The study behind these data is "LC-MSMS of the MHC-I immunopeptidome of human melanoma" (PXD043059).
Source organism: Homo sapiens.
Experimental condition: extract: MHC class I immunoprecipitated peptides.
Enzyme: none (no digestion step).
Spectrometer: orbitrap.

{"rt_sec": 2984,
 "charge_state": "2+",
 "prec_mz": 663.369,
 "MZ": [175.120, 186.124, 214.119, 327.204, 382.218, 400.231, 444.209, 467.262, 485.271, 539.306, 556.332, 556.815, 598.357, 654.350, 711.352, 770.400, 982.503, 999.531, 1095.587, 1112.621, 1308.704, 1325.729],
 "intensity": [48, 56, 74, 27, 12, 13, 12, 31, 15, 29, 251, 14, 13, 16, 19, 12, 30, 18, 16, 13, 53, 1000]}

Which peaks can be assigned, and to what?
175.120: y1 | 186.124: a2 | 214.119: b2 | 327.204: b3 | 382.218: PQR internal | 467.262: b5-18 | 485.271: b5 | 539.306: y4-17 | 556.332: y4 | 556.815: y10^2+ | 598.357: b6 | 711.352: y6-17 | 770.400: b8 | 982.503: y9-17 | 999.531: y9 | 1095.587: y10-17 | 1112.621: y10 | 1325.729: precursor

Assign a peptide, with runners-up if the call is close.
NVISALGDPQRR
Chance of being right: 0.99

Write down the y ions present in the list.
y1, y4, y9 and y10.

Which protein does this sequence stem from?
Kinesin-like protein KIF7 (KIF7, Q2M1P5), residues 284 to 295.

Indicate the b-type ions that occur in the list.
b2, b3, b5, b6 and b8.